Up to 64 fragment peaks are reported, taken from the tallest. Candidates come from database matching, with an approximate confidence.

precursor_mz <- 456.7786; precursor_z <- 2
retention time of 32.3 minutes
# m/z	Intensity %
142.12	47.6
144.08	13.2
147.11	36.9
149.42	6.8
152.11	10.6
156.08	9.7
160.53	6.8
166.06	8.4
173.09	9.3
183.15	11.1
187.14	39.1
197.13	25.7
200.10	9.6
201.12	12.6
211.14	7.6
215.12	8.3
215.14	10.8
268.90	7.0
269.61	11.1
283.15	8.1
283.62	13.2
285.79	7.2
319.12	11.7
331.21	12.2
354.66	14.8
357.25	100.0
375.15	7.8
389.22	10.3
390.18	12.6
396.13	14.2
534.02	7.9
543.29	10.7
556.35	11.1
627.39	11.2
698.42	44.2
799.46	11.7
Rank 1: LTAAAQPLK, confident, 99%
Formula: C41H73N11O12 | Precursor mass error: -1.5 ppm | Taxon: Homo sapiens | Precursor neutral mass: 911.543 Da | Cleavage: one end was not made by the enzyme
Ion assignments: 147.11 is y1, 173.09 is TA internal, 183.15 is PL-CO internal, 187.14 is a2, 197.13 is b2-H2O, 200.10 is AQ internal, 211.14 is PL internal, 215.14 is b2, 357.25 is y3, 556.35 is y5, 627.39 is y6, 698.42 is y7, 799.46 is y8

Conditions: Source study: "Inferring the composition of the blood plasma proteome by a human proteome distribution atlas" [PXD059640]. The sample was sourced from Homo sapiens. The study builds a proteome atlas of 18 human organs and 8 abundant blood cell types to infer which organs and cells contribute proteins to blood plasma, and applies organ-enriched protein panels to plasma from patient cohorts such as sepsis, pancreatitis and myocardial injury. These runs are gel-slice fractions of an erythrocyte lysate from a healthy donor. Proteolysis: trypsin. Acquisition details: instrument Q Exactive, fragmentation HCD.